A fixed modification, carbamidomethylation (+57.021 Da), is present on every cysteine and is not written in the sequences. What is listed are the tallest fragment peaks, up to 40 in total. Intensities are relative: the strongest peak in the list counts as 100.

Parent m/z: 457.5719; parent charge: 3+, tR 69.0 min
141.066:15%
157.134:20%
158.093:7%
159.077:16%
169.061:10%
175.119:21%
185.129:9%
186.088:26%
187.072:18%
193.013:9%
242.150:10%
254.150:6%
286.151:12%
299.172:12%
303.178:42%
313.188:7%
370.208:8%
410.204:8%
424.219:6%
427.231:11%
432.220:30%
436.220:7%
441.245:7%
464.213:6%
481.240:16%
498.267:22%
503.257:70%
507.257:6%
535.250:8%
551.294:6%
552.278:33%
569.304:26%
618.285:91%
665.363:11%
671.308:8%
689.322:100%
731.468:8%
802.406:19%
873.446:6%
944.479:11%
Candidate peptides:
#1 ANLQAAIADAEQR, probability 0.99
PTMs: none | Molecular formula: C56H95N19O21 | Calculated monoisotopic mass: 1369.6950 Da | Intensity explained: 89% | Backbone bonds with an ion: 11 of 12 | Observed mass: 1369.694 Da | Stretches of unproven order: A1-N2
Explained peaks: int(AI-28) 157.13; a2 158.09; int(AD-28) 159.08; b2-17 169.06; y1 175.12; int(AI) 185.13; b2 186.09; int(AD) 187.07; int(LQ) 242.15; y2-17 286.15; b3 299.17; y2 303.18; int(LQA) 313.19; b4-17 410.20; b4 427.23; y3 432.22; b5-17 481.24; b5 498.27; y4 503.26; b6-18 551.29; b6-17 552.28; b6 569.30; y5 618.29; b7-17 665.36; y6-18 671.31; y6 689.32; y7 802.41; y8 873.45; y9 944.48

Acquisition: Organism of origin: Homo sapiens. Sample conditions: material: saliva; clinical group: healthy; fraction: 8. The peptide ions were fragmented by HCD.